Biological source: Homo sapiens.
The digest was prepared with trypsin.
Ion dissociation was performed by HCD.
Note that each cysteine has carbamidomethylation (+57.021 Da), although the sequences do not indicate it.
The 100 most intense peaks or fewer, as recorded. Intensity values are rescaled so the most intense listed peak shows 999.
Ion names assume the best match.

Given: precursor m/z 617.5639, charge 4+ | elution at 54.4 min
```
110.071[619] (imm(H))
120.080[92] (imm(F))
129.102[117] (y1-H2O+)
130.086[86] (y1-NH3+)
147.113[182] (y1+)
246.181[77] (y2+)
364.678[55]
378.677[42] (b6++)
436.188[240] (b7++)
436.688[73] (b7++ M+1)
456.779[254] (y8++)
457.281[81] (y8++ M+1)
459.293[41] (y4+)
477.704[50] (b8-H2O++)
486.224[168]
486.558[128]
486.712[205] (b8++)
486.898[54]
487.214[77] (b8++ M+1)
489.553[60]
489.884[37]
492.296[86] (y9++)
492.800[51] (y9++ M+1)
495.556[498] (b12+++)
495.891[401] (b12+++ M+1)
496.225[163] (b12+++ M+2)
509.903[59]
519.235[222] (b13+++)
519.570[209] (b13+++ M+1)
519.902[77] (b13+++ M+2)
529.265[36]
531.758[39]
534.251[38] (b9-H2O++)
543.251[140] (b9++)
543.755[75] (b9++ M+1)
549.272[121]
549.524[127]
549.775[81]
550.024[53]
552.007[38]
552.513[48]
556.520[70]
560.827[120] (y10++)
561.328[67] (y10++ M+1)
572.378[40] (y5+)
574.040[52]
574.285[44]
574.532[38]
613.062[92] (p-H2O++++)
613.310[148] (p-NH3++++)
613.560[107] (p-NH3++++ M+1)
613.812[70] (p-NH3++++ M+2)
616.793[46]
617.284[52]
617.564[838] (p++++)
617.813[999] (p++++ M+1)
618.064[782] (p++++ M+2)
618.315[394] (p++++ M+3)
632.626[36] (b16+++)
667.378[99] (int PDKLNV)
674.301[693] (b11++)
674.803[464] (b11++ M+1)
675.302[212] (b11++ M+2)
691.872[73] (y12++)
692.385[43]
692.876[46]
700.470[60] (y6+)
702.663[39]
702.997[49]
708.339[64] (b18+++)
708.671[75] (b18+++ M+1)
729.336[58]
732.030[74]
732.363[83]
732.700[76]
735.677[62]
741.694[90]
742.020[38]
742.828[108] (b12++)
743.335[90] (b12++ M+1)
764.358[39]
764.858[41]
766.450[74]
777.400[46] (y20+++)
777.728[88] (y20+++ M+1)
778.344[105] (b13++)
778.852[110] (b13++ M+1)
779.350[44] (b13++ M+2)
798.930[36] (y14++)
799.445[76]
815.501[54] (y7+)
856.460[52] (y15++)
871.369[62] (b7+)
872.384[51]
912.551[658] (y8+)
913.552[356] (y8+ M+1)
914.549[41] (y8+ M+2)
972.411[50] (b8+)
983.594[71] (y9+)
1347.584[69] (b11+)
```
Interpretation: HERDAFDTLFDHAPDKLNVVK [almost certain]
PTMs: none; Elemental formula: C110H167N31O34; Calculated mass: 2466.2292 Da; Bonds covered: 15 of 20; Protein: Alpha-parvin (PARVA, Q9NVD7); Residues: 245-265; Observed mass: 2466.226 Da